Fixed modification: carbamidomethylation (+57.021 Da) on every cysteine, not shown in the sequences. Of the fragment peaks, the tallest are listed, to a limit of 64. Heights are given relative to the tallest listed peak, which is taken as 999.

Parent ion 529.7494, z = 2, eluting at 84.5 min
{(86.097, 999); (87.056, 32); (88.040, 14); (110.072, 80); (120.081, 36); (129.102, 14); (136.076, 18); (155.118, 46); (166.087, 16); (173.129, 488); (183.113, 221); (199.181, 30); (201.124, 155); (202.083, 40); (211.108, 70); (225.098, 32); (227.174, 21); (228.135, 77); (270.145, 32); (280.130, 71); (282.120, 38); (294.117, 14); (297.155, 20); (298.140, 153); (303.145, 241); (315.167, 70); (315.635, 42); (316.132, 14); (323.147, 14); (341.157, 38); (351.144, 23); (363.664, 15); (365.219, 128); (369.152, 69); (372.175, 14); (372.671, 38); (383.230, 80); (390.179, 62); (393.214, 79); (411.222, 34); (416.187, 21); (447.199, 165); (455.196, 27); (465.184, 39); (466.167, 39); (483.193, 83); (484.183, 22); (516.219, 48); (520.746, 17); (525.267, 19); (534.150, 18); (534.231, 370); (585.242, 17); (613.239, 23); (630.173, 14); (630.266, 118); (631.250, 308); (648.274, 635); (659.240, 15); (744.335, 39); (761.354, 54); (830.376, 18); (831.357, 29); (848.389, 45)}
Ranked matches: {"[-17.0265]-QVSAYQHDK": "85%", "none of these": "15%"}
PTMs: cyclisation to pyroglutamate on the N-terminus
Monoisotopic mass: 1057.4829 Da
Error: +1.3 ppm
Bond coverage: 2 of 8
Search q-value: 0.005
Residues whose order the peaks leave open: Q1-V2, A4-K9
Ion assignments:
- a2, 183.11
- b3, 298.14
- imm H, 110.07
- b3-18, 280.13
- b2, 211.11
- b7-18^2+, 390.18
- y6, 761.35
- y7, 848.39
- y6-17, 744.34
- y6-17^2+, 372.67
- a3, 270.15
- y7-17, 831.36
- y7-17^2+, 416.19
- imm Y, 136.08
- y7-18, 830.38
- precursor-18^2+, 520.75
- y1-18, 129.10
- imm D, 88.04
- y6-18^2+, 372.18

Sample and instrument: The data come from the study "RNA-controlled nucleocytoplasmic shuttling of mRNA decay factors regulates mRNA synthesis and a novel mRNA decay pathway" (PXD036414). The sample originates from Saccharomyces cerevisiae. FLAG-tagged Xrn1 interactome affinity purified from yeast, separated by SDS-PAGE, in-gel trypsin digestion, LC-MS/MS on Q Exactive. Sample details: treatment: anti-FLAG pull-down (bait Xrn1-FLAG); extract: SDS-PAGE in-gel tryptic digest. Digest: trypsin. Fragment spectra were generated by HCD and measured on Q Exactive.